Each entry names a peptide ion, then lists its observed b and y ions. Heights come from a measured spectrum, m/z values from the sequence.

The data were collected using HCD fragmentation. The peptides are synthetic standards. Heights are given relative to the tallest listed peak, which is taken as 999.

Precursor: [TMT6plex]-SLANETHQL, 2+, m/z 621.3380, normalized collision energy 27
260.1605 130 y2
317.2022 20 b1
397.2194 150 y3
430.2863 20 b2
491.7614 390 b7^2
498.2671 80 y4
501.3234 20 b3
555.7907 999 b8^2
615.3663 40 b4
627.3097 10 y5
744.4089 180 b5
845.4566 290 b6
982.5155 140 b7

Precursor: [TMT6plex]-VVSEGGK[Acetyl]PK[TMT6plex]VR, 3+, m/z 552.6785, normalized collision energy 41
175.1190 999 y1
274.1874 100 y2
329.2386 849 b1
364.7527 320 y4^2
428.3070 480 b2
449.8054 40 y5^2
478.3161 50 y6^2
506.8269 400 y7^2
515.3391 250 b3
571.3481 50 y8^2
614.8642 280 y9^2
631.4453 20 y3
644.3817 230 b4
664.3984 440 y10^2
691.9240 120 b9^2
701.4031 140 b5
728.4980 300 y4
741.4583 130 b10^2
758.4246 200 b6
928.5301 160 b7
955.6250 30 y6
1012.6465 160 y7
1141.6891 70 y8
1228.7211 160 y9
1327.7896 90 y10

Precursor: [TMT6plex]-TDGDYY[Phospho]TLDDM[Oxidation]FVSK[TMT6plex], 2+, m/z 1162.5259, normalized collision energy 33
331.2179 200 b1
376.2757 589 y1
446.2448 999 b2
463.3078 629 y2
503.2663 70 b3
562.3762 170 y3
618.2932 709 b4
709.4446 140 y4
781.3566 120 b5
856.4800 150 y5
971.5070 160 y6
1024.3862 150 b6
1086.5339 70 y7
1125.4340 80 b7
1238.5179 70 b8
1353.5449 220 b9
1468.5719 240 b10
1706.7587 40 y11
1878.8070 60 y13

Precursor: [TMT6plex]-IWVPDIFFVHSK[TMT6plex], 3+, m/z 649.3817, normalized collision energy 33
300.6870 829 y3^2
343.2543 120 b1
350.2212 210 y4^2
376.2757 240 y1
423.7554 180 y5^2
463.3078 919 y2
497.2896 130 y6^2
529.3336 110 b2
553.8316 220 y7^2
600.3667 999 y3
628.4020 470 b3
659.8715 140 y9^2
699.4351 290 y4
709.4057 20 y10^2
742.4186 70 b10^2
785.9346 40 b11^2
802.4454 30 y11^2
840.4817 420 b5
846.5035 130 y5
953.5658 360 b6
993.5719 40 y6
1100.6342 230 b7
1247.7026 100 b8
1318.7357 30 y9
1346.7710 100 b9

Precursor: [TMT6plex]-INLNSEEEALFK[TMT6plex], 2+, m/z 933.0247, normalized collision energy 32
343.2543 879 b1
376.2757 999 y1
457.2972 699 b2
523.3442 859 y2
570.3813 470 b3
636.4282 470 y3
684.4242 450 b4
707.4653 539 y4
771.4562 200 b5
836.5079 300 y5
900.4988 400 b6
965.5505 320 y6
1029.5414 340 b7
1094.5931 160 y7
1158.5840 450 b8
1181.6251 350 y8
1229.6211 480 b9
1295.6681 400 y9
1342.7052 450 b10
1408.7521 180 y10
1489.7736 220 b11
1522.7950 470 y11

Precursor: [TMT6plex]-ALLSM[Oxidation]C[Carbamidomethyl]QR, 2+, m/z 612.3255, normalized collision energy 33
175.1190 999 y1
301.2073 300 b1
303.1775 60 y2
414.2914 260 b2
463.2082 80 y3
527.3754 300 b3
614.4075 200 b4
697.2756 70 y5
761.4429 80 b5
810.3597 80 y6
921.4735 70 b6
923.4437 110 y7

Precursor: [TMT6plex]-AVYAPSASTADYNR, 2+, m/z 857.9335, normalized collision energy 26
175.1190 150 y1
289.1619 20 y2
301.2073 420 b1
400.2757 629 b2
452.2252 819 y3
541.2491 30 y10^2
563.3391 549 b3
567.2521 40 y4
634.3762 999 b4
638.2892 30 y5
731.4290 20 b5
739.3369 30 y6
818.4610 50 b6
826.3690 60 y7
889.4981 80 b7
897.4061 40 y8
976.5301 60 b8
984.4381 50 y9
1077.5778 20 b9
1081.4908 929 y10
1148.6149 50 b10
1152.5280 370 y11
1263.6418 470 b11
1315.5913 509 y12
1414.6598 260 y13
1426.7052 30 b12
1540.7480 70 b13

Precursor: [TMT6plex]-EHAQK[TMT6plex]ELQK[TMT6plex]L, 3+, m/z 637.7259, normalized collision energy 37
359.2128 789 b1
489.3598 370 y2
496.2717 480 b2
526.8163 370 b5^2
567.3088 260 b3
591.3376 589 b6^2
608.9051 240 y6^2
617.4184 519 y3
647.8796 360 b7^2
672.9344 340 y7^2
695.3674 200 b4
708.4529 659 y8^2
711.9089 410 b8^2
730.5024 350 y4
776.9824 999 y9^2
859.5450 300 y5
1216.8030 60 y6

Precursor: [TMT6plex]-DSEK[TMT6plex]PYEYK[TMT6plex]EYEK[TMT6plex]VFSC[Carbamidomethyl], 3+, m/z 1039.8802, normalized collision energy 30
179.0485 166 y1
345.1971 666 b1
561.2718 166 b3
654.3478 333 b7^2
869.4752 999 y5
905.9761 500 y10^2
914.5084 333 b9^2
918.5297 333 b4
979.0297 333 b10^2
998.5178 166 y6
1100.5554 333 y13^2
1125.0826 333 b12^2
1161.5812 166 y7

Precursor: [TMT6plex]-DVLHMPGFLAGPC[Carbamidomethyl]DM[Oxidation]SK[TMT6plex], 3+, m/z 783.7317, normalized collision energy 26
345.1971 30 b1
347.7079 310 b4^2
376.2757 100 y1
413.2281 190 b5^2
443.2040 30 y5^2
444.2656 40 b2
461.7545 40 b6^2
463.3078 140 y2
490.2653 190 b7^2
491.7304 759 y6^2
520.2411 579 y7^2
555.7597 210 y8^2
557.3496 150 b3
563.7995 759 b8^2
610.3431 150 y3
612.3017 80 y9^2
620.3415 949 b9^2
655.8600 929 b10^2
684.3708 619 b11^2
685.8359 20 y10^2
694.4086 470 b4
725.3701 130 y4
732.8972 20 b12^2
762.8730 779 y12^2
812.9125 60 b13^2
825.4490 999 b5
828.3933 150 y13^2
870.4260 100 b14^2
885.4008 70 y5
896.9227 10 y14^2
943.9437 40 b15^2
979.5233 30 b7
982.4535 440 y6
987.4597 20 b16^2
1039.4750 709 y7
1110.5121 400 y8
1126.5917 70 b8
1223.5962 100 y9
1239.6758 110 b9
1310.7129 190 b10
1367.7343 160 b11
1370.6646 20 y10
1427.6860 20 y11
1524.7388 70 y12

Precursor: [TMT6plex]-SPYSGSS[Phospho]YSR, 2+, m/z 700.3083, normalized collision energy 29
262.1510 190 y2
317.2022 999 b1
425.2143 440 y3
577.3184 100 b3
664.3503 120 b4
721.3718 160 b5
808.4039 60 b6
1083.4143 120 y9

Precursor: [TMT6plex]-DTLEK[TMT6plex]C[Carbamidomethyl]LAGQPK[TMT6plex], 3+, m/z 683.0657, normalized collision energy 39
345.1971 779 b1
376.2757 669 y1
446.2448 150 b2
473.3285 999 y2
523.3184 110 b5^2
559.3289 100 b3
603.3337 210 b6^2
658.4086 190 y4
659.8757 180 b7^2
680.4128 80 y8^2
688.3715 170 b4
695.3942 140 b8^2
723.9050 100 b9^2
729.4457 170 y5
787.9343 160 b10^2
851.9999 70 y11^2
1002.5604 70 y7

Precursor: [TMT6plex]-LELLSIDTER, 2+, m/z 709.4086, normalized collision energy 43
175.1190 869 y1
304.1616 90 y2
343.2543 360 b1
405.2092 999 y3
472.2969 739 b2
520.2361 70 y4
585.3809 549 b3
633.3203 40 y5
698.4650 330 b4
720.3522 90 y6
785.4970 300 b5
833.4363 100 y7
898.5811 30 b6
946.5204 170 y8
1013.6080 160 b7
1075.5630 130 y9

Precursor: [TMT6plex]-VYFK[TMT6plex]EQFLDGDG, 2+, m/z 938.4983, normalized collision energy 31
329.2386 110 b1
492.3019 60 b2
627.3683 190 b6^2
639.3704 40 b3
700.9026 270 b7^2
757.4446 230 b8^2
814.9581 999 b9^2
843.4688 100 b10^2
900.9822 529 b11^2
996.6282 30 b4
1125.6709 40 b5
1237.6262 40 y9
1253.7294 40 b6
1384.6946 50 y10
1400.7979 20 b7
1547.7579 130 y11